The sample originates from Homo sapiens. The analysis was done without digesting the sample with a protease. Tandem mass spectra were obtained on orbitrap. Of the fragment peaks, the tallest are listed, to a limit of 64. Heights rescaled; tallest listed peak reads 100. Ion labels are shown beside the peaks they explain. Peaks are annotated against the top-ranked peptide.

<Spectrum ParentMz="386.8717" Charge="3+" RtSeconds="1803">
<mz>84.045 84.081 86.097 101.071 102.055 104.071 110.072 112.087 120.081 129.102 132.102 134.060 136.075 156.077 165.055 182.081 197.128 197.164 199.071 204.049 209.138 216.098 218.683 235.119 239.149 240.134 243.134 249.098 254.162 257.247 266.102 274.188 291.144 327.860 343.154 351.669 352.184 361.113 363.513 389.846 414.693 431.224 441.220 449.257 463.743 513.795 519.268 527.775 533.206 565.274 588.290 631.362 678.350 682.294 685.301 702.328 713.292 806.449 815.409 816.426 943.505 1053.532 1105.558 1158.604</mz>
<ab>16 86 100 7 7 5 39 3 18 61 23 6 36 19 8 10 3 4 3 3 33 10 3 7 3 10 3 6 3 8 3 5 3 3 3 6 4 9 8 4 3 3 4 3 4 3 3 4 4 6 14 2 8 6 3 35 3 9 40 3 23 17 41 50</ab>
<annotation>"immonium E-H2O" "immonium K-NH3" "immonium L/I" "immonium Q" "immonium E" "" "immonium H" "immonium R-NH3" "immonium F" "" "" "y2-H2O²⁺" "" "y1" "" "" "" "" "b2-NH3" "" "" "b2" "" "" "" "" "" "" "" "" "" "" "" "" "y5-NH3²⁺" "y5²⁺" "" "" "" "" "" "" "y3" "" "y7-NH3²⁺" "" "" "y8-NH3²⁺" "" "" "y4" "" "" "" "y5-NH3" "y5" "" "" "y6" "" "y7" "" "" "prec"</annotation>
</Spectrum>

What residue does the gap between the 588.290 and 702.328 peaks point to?
The step is 114.038; asparagine (N) has residue mass 114.043 and matches it.

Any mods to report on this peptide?
Modifications to report: none.

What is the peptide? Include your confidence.
SQKLNFREH
Estimated confidence: 99%

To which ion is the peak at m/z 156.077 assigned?
Assignment for m/z 156.077: y1, i.e. the last residue (H), charge 1+.

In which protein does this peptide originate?
Microtubule-associated protein 2 (MAP2, P11137), residues 1759 to 1767.

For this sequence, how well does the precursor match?
The calculated m/z comes out at 386.8720, for an error of -0.8 ppm.